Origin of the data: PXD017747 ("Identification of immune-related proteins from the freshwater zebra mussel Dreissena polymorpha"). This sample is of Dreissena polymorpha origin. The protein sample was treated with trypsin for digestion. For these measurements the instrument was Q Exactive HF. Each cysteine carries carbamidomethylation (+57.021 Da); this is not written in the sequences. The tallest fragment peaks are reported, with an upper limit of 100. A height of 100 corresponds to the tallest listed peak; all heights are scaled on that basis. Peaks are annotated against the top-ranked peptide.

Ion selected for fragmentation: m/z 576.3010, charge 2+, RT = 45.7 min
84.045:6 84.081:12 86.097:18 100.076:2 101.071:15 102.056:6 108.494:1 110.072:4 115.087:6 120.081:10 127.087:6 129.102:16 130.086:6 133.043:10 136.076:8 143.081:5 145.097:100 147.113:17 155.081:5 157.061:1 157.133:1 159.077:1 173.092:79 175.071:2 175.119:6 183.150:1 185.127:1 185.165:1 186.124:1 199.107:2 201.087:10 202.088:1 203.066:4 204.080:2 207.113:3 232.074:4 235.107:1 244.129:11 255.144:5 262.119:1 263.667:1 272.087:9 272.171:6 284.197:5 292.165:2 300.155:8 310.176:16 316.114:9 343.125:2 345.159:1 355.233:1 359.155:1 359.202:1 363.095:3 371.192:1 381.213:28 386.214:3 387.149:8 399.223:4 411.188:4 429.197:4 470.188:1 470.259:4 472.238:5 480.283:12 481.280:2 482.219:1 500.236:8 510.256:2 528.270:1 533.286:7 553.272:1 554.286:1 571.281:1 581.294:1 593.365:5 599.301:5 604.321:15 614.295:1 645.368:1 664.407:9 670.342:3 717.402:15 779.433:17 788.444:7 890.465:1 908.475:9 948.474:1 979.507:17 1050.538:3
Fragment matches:
147.113 → y1
310.176 → y2
381.213 → y3
480.283 → y4
593.365 → y5
664.407 → y6
779.433 → y7
908.475 → y8
979.507 → y9
1050.538 → y10
173.092 → b2
244.129 → b3
129.102 → y1-H2O
130.086 → y1-NH3
292.165 → y2-H2O
890.465 → y8-H2O
155.081 → b2-H2O
470.188 → b5-H2O
145.097 → a2
115.087 → int(AA-CO)
143.081 → int(AA)
157.133 → int(AL-CO)
185.127 → int(AL)
201.087 → int(AE)
207.113 → int(AY-CO)
235.107 → int(AY)
284.197 → int(ALV)
300.155 → int(DAL)
316.114 → int(AED)
355.233 → int(ALVA)
387.149 → int(AAED)
399.223 → int(DALV)
429.197 → int(EDAL)
84.045 → immonium E-H2O
84.081 → immonium K-NH3
86.097 → immonium L/I
102.056 → immonium E
136.076 → immonium Y
Match: TAAEDALVAYK
Estimated confidence: firm, 99%
Modifications: none | Chemical formula: C51H82N12O18 | Theoretical neutral mass: 1150.5870 Da | Share of listed intensity explained: 70% | Backbone bonds with an ion: 10 of 10 | Source protein: 14-3-3 protein epsilon (DPMN_015430, A0A9D4NB14) | Protein positions: 143-153 | Organism: Dreissena polymorpha | Neutral mass: 1150.587 Da | Order not fixed by the main ion series: none
Another precursor seems to contribute: SDCALAFNPR (2+, m/z 575.77): y1 175.119, b2 203.066, y2 272.171, b3 363.095, y3 386.214, y4 533.286, y5 604.321, y6 717.402, y7 788.444, y8 948.474